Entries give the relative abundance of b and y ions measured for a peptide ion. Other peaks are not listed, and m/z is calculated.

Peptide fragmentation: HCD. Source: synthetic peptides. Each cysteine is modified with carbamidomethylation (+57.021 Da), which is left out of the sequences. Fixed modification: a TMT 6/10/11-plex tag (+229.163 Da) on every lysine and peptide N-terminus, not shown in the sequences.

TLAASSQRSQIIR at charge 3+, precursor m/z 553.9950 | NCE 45
175.119 100 y1
288.203 13 y2
331.218 25 b1
386.743 2 y6++
401.287 10 y3
444.302 40 b2
450.772 3 y7++
494.288 3 y8++
515.339 66 b3
522.804 8 b8++
529.346 9 y4
537.804 3 y9++
566.320 8 b9++
573.323 4 y10++
586.376 43 b4
608.841 10 y11++
616.378 53 y5
630.349 46 b10++
665.383 13 y12++
673.408 34 b5
686.891 12 b11++
743.433 11 b12++
760.440 7 b6
888.499 4 b7
1074.601 3 y9
1131.632 1 b9
1145.639 2 y10
1216.676 3 y11
1259.691 2 b10
1329.760 1 y12

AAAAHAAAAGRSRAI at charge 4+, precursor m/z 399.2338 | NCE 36
132.102 2 y1
203.139 1 y2
301.207 10 b1
326.192 22 b5++
359.240 1 y3
360.872 15 y11+++
361.711 11 b6++
365.720 3 y7++
372.244 42 b2
397.230 8 b7++
401.238 5 y8++
432.748 5 b8++
436.757 36 y9++
443.282 92 b3
446.272 6 y4
472.275 88 y10++
514.319 100 b4
540.805 15 y11++
576.323 2 y12++
611.842 2 y13++
647.360 2 y14++
651.378 1 b5
696.395 2 b13++
872.506 1 y9

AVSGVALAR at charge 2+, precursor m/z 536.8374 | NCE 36
175.119 100 y1
246.156 7 y2
301.207 23 b1
400.276 12 b2
544.329 25 b4
586.367 14 y6
643.398 43 b5
673.399 25 y7
714.435 74 b6
772.468 26 y8
827.519 33 b7
898.556 21 b8

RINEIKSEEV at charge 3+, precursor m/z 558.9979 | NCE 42
118.086 42 y1
193.639 37 b1++
247.129 8 y2
250.181 6 b2++
307.203 22 b3++
371.724 100 b4++
386.271 55 b1
428.266 28 b5++
499.355 7 b2
606.895 24 b6++
613.398 14 b3
650.411 14 b7++
714.932 17 b8++
742.441 56 b4
779.454 9 b9++
820.461 45 y5
855.525 32 b5
933.545 16 y6
1289.715 4 y9